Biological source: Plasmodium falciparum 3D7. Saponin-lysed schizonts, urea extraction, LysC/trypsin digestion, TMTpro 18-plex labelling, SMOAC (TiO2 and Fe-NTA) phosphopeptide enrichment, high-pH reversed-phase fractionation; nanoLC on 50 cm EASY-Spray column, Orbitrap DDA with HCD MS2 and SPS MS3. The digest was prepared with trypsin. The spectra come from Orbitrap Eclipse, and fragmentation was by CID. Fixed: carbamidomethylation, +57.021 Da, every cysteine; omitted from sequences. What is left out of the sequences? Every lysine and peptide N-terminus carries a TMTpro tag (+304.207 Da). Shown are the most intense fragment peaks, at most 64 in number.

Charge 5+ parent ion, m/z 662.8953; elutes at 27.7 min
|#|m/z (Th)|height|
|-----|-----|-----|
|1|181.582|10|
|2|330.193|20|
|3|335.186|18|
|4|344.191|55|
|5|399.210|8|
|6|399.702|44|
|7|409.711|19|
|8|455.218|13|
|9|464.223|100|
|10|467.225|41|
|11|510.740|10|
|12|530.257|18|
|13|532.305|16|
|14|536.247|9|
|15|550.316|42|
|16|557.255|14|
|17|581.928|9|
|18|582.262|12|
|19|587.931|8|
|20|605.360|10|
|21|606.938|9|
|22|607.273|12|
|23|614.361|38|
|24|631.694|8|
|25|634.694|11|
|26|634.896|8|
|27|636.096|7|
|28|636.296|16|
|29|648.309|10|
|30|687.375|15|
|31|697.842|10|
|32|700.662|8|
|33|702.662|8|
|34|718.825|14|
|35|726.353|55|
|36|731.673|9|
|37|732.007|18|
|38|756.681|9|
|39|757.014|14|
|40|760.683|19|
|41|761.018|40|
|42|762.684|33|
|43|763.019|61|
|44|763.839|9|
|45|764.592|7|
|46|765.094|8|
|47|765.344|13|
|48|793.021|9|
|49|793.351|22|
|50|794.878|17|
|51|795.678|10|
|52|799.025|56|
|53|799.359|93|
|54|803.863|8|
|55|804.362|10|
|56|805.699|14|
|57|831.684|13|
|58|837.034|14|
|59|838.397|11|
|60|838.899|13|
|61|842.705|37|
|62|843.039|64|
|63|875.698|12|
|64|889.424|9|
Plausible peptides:
#1 GTSHMDSSSNQTSHGVIS(+79.97)ADEGRGEHSR (strong)
Chemical formula: C121[13C]7H206N43[15N]2O54PS | Calculated monoisotopic mass: 3309.4391 Da | Mass error: +0.3 ppm | Share of listed intensity explained: 43% | Backbone bonds with an ion: 12 of 27 | Taxon: Plasmodium falciparum | Order not fixed by the main ion series: G1-S3, S8-Q11, T12-H14, V16-S18, A19-D20, G22-E25, H26-R28
Fragment annotation: b4-18^2 at 335.19; b4^2 at 344.19; y3 at 399.21; y7^2 at 399.70; b5^2 at 409.71; y8-18^2 at 455.22; y8^2 at 464.22; b6^2 at 467.23; b7^2 at 510.74; b3-18 at 532.31; b3 at 550.32; y10^2 at 557.26; b14^3 at 587.93; b15^3 at 606.94; b15^3 13C at 607.27; y12-98^2 at 648.31; b4 at 687.38; y13-98^2 at 697.84; b11^2 at 718.83; y14-98^2 at 726.35; y15-98^2 at 794.88; b13-18^2 at 803.86; b13-18^2 13C at 804.36; y23^3 at 831.68; y16-98^2 at 838.40; y16-98^2 13C at 838.90